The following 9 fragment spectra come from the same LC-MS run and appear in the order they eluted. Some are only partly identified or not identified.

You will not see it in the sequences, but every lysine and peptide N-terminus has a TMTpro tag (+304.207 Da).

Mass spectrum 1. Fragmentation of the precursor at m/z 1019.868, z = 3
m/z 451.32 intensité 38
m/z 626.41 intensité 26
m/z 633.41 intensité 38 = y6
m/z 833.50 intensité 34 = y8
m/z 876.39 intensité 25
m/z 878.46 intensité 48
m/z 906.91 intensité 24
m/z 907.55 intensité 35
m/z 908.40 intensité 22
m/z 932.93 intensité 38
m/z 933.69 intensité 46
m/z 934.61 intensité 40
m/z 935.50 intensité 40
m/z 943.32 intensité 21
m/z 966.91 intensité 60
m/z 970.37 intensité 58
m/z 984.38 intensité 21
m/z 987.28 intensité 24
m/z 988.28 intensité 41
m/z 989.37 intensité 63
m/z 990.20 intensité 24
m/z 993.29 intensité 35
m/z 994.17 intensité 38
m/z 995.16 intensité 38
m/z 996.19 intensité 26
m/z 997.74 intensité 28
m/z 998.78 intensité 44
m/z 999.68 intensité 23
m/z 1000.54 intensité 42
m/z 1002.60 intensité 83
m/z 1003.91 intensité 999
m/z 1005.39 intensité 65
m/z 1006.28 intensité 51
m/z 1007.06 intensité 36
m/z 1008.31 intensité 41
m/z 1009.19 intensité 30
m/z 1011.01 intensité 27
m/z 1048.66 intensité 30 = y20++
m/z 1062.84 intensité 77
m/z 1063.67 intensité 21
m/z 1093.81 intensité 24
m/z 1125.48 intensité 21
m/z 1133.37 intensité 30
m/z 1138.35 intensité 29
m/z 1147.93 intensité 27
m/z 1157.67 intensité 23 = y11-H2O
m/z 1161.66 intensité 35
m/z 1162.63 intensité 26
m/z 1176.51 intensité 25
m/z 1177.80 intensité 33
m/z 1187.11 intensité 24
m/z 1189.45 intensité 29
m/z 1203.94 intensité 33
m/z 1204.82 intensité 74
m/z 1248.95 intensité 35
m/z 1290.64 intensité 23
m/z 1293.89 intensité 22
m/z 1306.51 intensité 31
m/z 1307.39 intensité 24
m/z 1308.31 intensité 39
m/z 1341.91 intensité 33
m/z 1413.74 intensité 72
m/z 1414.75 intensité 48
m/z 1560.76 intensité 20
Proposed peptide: FAAEHTIFASNTSSLQITSIANATTR as its M+1 isotope [outside chance, 15%] / FAAEHTIFASNTSSLQ(+0.98)ITSIANATTR [outside chance, 15%] / FAAEHTIFASN(+0.98)TSSLQITSIANATTR [outside chance, 10%]

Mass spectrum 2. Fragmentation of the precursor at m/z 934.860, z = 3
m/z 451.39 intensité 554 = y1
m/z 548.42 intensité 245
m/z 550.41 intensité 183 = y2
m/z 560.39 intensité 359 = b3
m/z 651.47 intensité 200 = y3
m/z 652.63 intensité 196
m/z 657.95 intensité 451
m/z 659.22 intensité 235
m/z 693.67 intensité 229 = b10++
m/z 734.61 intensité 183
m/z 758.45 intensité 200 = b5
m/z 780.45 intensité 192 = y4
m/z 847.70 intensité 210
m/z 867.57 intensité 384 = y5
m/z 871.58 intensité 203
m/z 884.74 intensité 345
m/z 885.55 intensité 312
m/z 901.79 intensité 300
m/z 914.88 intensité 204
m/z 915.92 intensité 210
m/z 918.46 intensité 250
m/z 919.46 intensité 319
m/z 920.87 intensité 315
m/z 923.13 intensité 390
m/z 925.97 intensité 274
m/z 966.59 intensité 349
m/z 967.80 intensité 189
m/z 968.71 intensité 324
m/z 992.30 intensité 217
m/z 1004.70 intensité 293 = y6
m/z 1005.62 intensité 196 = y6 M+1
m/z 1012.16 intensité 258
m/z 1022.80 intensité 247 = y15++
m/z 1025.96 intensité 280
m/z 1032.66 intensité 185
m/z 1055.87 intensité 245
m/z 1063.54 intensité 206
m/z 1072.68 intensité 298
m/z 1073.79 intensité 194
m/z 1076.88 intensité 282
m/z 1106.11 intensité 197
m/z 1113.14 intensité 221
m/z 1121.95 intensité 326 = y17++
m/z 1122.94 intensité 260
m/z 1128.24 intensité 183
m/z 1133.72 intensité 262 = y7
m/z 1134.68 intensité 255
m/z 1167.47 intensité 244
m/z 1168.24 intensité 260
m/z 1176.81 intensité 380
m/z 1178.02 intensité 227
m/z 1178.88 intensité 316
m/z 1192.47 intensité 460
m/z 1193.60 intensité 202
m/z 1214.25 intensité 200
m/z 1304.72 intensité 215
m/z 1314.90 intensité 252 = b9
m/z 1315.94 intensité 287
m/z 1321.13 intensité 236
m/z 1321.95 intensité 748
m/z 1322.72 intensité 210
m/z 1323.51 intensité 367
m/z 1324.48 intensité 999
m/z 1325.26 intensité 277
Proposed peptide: ALAPTWEQLALGLEHSETVK as its M+1 isotope [outside chance, 25%] / ALAPTWEQ(+0.98)LALGLEHSETVK [outside chance, 15%]
Deamidation and a 13C precursor both add about 1 Da.

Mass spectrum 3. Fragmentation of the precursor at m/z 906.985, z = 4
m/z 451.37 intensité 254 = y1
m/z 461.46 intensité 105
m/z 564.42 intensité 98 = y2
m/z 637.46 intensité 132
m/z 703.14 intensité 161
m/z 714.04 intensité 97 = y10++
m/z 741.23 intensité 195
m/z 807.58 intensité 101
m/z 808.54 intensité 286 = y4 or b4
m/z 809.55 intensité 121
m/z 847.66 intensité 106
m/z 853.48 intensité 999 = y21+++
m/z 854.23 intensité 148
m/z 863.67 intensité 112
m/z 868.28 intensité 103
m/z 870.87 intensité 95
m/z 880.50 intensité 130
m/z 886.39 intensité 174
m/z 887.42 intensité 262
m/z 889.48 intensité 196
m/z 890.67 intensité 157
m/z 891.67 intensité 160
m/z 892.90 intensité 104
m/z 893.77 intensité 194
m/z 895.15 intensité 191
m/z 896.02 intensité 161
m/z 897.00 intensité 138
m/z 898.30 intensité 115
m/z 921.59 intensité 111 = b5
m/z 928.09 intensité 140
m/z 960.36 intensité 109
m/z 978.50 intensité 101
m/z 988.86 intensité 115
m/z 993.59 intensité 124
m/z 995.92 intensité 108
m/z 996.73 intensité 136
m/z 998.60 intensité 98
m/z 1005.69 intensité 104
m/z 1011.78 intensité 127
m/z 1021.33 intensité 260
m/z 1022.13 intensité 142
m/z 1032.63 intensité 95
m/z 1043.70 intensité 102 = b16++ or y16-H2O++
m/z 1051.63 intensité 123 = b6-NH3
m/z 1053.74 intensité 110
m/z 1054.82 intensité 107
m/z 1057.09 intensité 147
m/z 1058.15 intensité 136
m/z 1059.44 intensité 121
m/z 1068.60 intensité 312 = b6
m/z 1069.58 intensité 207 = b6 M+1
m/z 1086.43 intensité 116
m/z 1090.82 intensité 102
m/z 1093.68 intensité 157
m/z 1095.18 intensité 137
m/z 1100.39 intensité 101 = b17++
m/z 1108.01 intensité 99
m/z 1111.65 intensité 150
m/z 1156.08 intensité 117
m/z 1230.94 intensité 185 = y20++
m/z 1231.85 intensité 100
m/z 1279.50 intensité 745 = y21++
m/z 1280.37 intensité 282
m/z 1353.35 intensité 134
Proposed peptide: NFQNIFPPSATLHLSNIPPSVSEEDLK with a sodium ion in place of a proton (+21.982 Da) (unlocalised) [uncertain, 40%]

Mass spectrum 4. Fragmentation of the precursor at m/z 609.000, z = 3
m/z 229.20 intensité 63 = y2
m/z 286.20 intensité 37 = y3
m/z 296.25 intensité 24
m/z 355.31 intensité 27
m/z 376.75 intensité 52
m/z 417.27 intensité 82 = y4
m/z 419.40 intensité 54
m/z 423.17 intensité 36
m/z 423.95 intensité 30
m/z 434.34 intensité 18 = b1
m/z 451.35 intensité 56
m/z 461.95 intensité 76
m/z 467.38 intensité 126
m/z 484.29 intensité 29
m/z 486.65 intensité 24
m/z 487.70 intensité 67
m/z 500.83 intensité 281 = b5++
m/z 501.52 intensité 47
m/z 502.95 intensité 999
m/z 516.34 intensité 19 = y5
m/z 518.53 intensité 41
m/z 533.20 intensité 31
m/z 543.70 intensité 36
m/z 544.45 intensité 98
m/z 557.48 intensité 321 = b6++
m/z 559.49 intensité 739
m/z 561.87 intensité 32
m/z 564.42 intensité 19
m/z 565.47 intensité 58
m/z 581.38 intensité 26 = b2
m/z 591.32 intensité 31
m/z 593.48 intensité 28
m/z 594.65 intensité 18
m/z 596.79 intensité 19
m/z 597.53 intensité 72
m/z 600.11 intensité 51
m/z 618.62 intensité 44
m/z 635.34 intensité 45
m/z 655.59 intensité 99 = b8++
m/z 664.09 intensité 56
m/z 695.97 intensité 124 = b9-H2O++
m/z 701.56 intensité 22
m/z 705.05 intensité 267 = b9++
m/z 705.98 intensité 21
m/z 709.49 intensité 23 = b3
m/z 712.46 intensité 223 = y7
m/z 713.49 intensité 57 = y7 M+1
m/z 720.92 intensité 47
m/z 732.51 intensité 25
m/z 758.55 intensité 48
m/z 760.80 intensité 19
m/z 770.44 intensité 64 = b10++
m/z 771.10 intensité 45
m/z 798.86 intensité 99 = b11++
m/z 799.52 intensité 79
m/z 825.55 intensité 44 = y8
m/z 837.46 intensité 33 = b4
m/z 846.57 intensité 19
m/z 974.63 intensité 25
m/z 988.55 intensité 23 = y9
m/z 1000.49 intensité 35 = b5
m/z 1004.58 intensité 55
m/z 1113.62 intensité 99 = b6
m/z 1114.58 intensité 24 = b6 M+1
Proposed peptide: EFQQYLPVVMGPL [probable, 90%]

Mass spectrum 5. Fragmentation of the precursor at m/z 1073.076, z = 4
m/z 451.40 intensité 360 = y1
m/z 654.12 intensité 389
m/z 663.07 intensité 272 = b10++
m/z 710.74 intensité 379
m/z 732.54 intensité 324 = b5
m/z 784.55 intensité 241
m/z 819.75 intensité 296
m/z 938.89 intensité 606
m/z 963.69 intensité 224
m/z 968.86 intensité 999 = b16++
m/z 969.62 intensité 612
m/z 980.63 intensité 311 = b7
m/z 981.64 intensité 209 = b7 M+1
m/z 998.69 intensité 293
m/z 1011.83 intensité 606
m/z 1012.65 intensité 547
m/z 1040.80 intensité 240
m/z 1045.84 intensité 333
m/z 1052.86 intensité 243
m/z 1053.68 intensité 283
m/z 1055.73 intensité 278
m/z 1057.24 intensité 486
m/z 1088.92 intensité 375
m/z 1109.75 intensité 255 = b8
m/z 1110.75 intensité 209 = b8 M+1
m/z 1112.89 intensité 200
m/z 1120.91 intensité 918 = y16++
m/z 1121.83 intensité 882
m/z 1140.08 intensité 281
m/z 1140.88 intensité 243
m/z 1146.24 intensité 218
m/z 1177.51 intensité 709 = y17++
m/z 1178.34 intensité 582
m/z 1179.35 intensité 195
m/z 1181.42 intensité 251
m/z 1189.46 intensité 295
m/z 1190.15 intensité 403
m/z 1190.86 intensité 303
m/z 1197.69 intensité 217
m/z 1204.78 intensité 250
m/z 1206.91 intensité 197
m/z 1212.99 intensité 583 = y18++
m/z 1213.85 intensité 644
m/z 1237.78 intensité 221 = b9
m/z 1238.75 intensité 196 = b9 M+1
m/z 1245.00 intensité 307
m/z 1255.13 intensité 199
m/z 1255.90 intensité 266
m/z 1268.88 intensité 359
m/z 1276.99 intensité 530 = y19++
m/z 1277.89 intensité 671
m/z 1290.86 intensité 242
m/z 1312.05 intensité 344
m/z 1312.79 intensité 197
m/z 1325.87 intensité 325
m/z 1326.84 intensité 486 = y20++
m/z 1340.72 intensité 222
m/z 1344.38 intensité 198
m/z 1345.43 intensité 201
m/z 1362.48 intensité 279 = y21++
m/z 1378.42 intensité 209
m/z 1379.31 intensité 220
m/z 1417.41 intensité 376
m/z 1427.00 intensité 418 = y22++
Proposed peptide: GIGTVTFEQSIEAVQAISMFN(+0.98)GQLLFDRPM(+15.99)HVK [outside chance, 25%]

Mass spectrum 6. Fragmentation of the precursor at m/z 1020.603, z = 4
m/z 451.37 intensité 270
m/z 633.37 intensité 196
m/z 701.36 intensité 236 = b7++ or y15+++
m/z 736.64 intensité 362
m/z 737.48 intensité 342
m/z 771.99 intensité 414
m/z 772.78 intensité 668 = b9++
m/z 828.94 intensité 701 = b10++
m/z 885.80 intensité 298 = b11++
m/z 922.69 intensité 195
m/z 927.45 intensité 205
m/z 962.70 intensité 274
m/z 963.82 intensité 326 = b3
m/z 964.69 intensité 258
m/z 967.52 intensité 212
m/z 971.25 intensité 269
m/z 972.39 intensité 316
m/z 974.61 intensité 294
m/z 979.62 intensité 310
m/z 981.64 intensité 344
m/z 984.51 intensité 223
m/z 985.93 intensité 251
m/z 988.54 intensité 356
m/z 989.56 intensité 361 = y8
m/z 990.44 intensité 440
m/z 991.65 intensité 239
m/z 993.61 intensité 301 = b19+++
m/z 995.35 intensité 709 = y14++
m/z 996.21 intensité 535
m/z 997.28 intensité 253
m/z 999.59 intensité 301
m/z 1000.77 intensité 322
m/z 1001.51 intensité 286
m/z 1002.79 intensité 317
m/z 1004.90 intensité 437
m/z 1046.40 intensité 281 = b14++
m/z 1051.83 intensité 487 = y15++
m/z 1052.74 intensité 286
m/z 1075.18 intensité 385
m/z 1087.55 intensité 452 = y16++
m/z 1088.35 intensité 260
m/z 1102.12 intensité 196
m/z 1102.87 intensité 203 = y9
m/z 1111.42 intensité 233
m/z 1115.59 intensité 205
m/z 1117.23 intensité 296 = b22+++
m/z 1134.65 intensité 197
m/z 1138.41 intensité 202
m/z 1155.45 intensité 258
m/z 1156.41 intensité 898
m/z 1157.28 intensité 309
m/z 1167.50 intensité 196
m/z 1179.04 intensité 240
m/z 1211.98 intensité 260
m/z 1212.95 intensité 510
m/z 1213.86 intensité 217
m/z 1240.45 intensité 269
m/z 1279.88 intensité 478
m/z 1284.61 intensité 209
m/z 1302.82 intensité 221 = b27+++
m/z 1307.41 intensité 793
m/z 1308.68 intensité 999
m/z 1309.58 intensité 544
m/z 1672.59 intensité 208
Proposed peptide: KPEPQ(+0.98)VLAALLHALPLKEDLEEWVTIGR [favoured, 75%] / KPEPQVLAALLHALPLKEDLEEWVTIGR as its M+1 isotope [outside chance, 10%]

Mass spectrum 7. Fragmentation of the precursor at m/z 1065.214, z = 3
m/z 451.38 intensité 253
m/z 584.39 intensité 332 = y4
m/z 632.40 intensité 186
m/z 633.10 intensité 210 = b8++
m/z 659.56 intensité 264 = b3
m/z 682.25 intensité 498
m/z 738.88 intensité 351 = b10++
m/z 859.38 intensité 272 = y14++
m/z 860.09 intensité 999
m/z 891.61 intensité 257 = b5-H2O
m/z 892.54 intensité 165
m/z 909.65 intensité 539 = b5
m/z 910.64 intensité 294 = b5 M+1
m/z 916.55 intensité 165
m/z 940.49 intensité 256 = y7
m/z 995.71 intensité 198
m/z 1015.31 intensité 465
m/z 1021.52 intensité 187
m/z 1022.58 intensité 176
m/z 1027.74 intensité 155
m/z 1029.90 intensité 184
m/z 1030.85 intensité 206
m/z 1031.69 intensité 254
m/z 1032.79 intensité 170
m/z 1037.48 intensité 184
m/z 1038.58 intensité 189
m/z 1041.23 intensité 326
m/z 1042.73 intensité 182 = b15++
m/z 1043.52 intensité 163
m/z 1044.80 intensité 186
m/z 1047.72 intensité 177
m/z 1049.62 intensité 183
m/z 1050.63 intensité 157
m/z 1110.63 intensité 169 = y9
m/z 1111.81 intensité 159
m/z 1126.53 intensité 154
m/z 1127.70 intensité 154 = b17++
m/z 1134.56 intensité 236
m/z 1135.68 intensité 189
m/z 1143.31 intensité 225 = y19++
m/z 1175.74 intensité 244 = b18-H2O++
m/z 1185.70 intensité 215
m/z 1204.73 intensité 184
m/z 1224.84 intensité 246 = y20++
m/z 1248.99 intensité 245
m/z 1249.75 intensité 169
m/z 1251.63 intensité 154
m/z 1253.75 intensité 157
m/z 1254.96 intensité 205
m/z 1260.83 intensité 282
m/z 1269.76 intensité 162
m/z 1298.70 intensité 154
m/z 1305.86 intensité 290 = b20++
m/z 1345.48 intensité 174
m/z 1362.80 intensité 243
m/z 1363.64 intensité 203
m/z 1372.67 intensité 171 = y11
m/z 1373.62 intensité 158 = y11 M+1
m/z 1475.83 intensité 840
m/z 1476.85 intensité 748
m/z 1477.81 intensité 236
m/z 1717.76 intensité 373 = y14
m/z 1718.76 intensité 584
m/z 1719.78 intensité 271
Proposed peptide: QLISYPQ(+0.98)EVIPTFDM(+15.99)AVNEIFFDR [uncertain, 50%] / QLISYPQEVIPTFDM(+15.99)AVNEIFFDR as its M+1 isotope [outside chance, 25%]

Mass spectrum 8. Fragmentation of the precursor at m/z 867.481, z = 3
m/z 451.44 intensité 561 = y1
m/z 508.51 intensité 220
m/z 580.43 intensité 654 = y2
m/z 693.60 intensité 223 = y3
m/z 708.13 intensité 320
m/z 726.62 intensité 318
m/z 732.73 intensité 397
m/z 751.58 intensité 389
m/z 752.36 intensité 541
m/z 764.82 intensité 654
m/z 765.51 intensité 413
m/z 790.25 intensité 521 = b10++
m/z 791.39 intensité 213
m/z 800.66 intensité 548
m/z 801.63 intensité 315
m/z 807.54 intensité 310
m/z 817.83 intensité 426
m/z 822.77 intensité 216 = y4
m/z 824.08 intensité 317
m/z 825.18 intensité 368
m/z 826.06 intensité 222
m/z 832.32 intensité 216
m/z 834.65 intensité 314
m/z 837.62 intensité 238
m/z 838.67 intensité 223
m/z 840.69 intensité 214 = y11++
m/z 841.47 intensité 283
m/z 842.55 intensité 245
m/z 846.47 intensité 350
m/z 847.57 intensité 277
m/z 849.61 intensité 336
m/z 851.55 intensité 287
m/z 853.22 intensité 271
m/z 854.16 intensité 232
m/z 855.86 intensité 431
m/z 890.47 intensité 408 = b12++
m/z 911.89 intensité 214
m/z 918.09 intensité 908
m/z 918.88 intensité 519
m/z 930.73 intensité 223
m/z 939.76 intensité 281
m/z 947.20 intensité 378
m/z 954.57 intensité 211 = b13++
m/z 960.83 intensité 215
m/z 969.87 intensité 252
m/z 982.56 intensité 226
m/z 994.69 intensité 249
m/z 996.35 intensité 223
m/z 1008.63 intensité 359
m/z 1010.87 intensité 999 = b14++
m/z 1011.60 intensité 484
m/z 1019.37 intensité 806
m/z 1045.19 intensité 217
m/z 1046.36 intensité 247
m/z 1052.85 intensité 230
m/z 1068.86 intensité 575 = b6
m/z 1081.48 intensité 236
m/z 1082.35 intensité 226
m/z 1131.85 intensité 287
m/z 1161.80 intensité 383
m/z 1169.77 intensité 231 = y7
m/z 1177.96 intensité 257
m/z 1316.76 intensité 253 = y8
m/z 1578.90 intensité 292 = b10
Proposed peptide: LVYQIFDTFFAEQ(+0.98)IEK [favoured, 65%]

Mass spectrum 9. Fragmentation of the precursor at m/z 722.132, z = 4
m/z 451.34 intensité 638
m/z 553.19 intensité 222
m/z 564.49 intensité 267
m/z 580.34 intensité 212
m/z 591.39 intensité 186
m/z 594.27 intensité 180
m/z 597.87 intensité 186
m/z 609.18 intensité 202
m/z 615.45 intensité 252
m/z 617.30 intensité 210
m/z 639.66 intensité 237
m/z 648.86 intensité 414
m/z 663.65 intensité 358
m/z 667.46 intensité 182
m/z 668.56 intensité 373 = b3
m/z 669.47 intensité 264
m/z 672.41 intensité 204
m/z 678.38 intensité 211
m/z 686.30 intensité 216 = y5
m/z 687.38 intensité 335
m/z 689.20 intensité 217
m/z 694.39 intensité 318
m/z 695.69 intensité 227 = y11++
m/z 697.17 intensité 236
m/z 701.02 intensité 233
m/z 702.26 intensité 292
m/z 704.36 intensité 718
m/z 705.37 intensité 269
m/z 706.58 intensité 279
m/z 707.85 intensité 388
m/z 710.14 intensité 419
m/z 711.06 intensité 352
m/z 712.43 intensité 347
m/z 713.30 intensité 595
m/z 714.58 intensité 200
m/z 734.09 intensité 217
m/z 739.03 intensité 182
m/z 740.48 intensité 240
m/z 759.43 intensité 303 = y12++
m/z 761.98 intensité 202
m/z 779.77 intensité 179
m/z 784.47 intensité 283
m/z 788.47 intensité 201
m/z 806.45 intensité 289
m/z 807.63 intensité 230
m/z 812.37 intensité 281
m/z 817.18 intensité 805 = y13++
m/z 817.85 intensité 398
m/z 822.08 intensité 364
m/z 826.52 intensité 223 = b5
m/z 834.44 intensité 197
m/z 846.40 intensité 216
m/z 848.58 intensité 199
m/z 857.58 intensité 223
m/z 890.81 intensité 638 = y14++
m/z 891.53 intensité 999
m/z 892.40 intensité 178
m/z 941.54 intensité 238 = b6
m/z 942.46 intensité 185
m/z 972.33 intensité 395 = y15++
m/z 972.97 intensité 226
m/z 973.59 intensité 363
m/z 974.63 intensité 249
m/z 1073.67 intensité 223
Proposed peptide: VTYASDYFDQLYAWAVELIRR as its M+2 isotope [favoured, 65%]

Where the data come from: The sample material stems from Homo sapiens. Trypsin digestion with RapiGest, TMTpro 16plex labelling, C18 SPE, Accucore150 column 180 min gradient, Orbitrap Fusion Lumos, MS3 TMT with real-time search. Sample conditions: strain: HEK293T; material: cultured cells; extract: AHA-labelled newly synthesized proteins, streptavidin enrichment. Enzymatic digestion was performed using trypsin. Instrument and fragmentation method: Orbitrap Fusion Lumos, CID. Fragment masses are of low resolution, good to about 0.5 m/z.